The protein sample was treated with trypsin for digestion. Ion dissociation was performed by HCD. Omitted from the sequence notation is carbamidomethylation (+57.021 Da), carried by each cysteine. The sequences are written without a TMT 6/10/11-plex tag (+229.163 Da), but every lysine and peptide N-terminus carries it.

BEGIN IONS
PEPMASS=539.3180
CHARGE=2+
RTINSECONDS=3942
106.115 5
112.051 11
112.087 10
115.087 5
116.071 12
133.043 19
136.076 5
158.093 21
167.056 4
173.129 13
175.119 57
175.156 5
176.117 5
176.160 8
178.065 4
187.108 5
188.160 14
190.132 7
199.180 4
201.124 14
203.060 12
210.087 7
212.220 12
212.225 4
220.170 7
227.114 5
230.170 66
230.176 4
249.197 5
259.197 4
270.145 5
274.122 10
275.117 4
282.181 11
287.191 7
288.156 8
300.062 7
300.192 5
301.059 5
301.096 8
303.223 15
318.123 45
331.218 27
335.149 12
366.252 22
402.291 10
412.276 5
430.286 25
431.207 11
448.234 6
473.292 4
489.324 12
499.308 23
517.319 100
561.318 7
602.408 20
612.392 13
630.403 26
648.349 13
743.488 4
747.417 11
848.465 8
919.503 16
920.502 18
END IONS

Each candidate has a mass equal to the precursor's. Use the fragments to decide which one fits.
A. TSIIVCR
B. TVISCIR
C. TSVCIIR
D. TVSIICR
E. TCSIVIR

TVSIICR, labeled D. b and y ions matched to peaks: 5 for A, 7 for B, 5 for C, 11 for D and 3 for E.

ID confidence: 99%
Peak identities:
b3	517.32
whole tag	230.17
y1	175.12
y2-NH3	318.12
b1	331.22
b4	630.40
b2	430.29
b3-H2O	499.31
y1-NH3	158.09
a4	602.41
C(cam) immonium	133.04
a1	303.22
internal-SI	201.12
y5	648.35
b4-H2O	612.39
internal-SI-CO	173.13
a3	489.32
y2	335.15
y3-NH3	431.21
internal-VSI-H2O	282.18
y6	747.42
R-NH3 immonium	112.09
a2	402.29
internal-IC	274.12
y4	561.32
y3	448.23
internal-VSI	300.19
internal-VS	187.11
b2-H2O	412.28
b5	743.49